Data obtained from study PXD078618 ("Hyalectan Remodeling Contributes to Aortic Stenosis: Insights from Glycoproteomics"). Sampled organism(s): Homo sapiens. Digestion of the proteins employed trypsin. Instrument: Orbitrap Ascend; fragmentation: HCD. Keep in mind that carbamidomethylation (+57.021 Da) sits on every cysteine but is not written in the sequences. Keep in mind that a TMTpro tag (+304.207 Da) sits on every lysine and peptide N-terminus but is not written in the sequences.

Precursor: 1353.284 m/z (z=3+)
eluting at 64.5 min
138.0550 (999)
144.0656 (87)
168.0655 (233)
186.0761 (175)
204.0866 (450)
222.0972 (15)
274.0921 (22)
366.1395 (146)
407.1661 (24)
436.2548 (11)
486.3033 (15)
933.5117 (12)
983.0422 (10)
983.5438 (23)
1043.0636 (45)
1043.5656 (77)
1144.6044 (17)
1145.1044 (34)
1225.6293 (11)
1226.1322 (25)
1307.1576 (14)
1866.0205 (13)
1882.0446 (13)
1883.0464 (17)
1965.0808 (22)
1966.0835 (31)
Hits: unknown